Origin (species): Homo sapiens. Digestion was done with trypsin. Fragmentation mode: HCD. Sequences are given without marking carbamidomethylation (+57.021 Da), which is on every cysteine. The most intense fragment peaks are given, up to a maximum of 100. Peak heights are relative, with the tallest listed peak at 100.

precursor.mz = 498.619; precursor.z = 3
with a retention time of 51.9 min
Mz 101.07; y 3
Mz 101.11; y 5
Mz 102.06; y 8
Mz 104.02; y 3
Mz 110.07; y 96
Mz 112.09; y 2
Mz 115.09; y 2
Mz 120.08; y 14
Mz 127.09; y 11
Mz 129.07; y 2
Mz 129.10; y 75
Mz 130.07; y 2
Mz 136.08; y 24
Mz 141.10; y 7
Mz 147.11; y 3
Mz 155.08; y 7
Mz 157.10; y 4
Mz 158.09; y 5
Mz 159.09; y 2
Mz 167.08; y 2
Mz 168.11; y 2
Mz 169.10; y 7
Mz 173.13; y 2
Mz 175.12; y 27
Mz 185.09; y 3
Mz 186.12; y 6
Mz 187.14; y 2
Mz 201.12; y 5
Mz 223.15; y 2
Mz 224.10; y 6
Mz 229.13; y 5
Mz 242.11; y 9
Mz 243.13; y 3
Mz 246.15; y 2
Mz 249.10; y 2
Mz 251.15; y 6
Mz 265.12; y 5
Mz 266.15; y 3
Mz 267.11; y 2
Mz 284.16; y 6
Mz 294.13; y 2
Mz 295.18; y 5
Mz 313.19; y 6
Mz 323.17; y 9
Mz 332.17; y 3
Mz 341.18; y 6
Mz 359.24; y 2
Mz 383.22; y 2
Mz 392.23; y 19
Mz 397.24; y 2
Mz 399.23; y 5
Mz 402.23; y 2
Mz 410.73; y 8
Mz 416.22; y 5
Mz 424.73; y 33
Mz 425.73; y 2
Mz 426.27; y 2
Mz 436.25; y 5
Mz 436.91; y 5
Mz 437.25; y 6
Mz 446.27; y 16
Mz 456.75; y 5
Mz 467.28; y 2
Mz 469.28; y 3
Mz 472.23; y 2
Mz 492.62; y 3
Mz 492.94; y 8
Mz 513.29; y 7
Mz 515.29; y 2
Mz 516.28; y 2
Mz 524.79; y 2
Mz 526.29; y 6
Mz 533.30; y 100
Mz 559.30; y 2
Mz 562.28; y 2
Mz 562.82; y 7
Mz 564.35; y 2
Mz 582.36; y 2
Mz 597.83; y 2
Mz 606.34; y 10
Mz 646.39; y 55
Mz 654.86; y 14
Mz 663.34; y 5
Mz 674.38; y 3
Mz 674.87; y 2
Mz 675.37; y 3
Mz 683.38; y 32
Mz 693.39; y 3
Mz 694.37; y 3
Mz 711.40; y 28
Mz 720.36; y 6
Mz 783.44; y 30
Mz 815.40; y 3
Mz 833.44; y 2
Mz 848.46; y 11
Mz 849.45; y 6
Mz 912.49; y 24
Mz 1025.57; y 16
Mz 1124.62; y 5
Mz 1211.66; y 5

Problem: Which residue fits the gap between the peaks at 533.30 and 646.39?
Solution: With a residue mass of 113.08, leucine or isoleucine (L/I) matches the gap of 113.09.

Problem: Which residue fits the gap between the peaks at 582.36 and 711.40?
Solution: That is a gap of 129.04, so it matches glutamate (E) (residue mass 129.04).

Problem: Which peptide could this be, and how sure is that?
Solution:
  KGPSVLEHLSSLAR - near certain

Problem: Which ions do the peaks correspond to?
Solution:
* 175.12 = y1
* 246.15 = y2
* 359.24 = y3
* 446.27 = y4
* 533.30 = y5
* 646.39 = y6
* 783.44 = y7
* 392.23 = y7++
* 912.49 = y8
* 456.75 = y8++
* 1025.57 = y9
* 513.29 = y9++
* 562.82 = y10++
* 606.34 = y11++
* 654.86 = y12++
* 436.91 = y12+++
* 683.38 = y13++
* 186.12 = b2
* 469.28 = b5
* 582.36 = b6
* 711.40 = b7
* 848.46 = b8
* 424.73 = b8++
* 524.79 = b10++
* 158.09 = y1-NH3
* 229.13 = y2-NH3
* 515.29 = y5-H2O
* 516.28 = y5-NH3
* 383.22 = y7-H2O++
* 597.83 = y11-NH3++
* 168.11 = b2-H2O
* 169.10 = b2-NH3
* 266.15 = b3-NH3
* 564.35 = b6-H2O
* 693.39 = b7-H2O
* 694.37 = b7-NH3
* 416.22 = b8-NH3++
* 559.30 = b11-H2O++
* 101.11 = a1
* 492.62 = prec-H2O+++
* 492.94 = prec-NH3+++
* 127.09 = int GP-CO
* 155.08 = int GP
* 157.10 = int PS-CO
* 167.08 = int PS-H2O
* 173.13 = int LS-CO
* 185.09 = int PS
* 201.12 = int LS
* 223.15 = int HL-CO
* 224.10 = int GPS-H2O
* 242.11 = int GPS
* 243.13 = int LE
* 249.10 = int EH-H2O
* 251.15 = int HL
* 267.11 = int EH
* 284.16 = int PSV
* 341.18 = int GPSV
* 397.24 = int PSVL
* 526.29 = int PSVLE
* 663.34 = int PSVLEH
* 102.06 = immonium E
* 110.07 = immonium H
* 112.09 = immonium R-NH3
* 437.25 = y12+++ iso1